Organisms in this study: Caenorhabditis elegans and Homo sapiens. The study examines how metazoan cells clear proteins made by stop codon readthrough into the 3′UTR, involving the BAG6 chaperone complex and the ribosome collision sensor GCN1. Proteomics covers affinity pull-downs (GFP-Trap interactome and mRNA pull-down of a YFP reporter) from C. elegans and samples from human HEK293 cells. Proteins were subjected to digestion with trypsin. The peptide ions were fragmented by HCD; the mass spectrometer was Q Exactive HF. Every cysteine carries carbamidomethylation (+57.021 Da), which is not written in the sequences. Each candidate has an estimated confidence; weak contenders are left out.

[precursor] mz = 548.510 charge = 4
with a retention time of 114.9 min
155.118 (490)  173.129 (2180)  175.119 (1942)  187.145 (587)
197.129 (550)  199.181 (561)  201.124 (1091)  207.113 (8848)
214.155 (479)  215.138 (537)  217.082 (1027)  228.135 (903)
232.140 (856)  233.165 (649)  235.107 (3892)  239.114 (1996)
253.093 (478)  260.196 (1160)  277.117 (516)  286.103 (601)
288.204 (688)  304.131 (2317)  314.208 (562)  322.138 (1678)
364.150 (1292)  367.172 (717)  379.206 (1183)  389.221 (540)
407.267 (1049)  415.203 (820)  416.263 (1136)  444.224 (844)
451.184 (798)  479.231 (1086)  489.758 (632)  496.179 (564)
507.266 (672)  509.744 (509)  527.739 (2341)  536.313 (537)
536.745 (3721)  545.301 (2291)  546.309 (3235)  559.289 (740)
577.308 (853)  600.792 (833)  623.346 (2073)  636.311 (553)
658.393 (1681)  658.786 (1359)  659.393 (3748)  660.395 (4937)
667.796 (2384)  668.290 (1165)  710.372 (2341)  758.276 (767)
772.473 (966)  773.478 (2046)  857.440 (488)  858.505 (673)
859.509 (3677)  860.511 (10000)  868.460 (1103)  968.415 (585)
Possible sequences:
#1 HTQPLHDQDFDFSSEFIK (very strong, 99%)
Molecular formula: C99H139N25O32 | Share of listed intensity explained: 30% | Bond coverage: 12 of 17 | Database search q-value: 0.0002 | Order not shown by the fragments: H1-T2, P4-L5, H6-D7, F10-D11, I17-K18
Fragment assignments:
- 260.196: y2
- 407.267: y3
- 536.313: y4
- 623.346: y5
- 710.372: y6
- 857.440: y7
- 239.114: b2
- 367.172: b3
- 577.308: b5
- 415.203: b7^2
- 479.231: b8^2
- 536.745: b9^2
- 667.796: b11^2
- 559.289: b5-H2O
- 527.739: b9-H2O^2
- 658.786: b11-H2O^2
- 304.131: internal FSS-H2O
- 322.138: internal FSS
- 364.150: internal SEF
- 451.184: internal FSSE
- 496.179: internal HDQD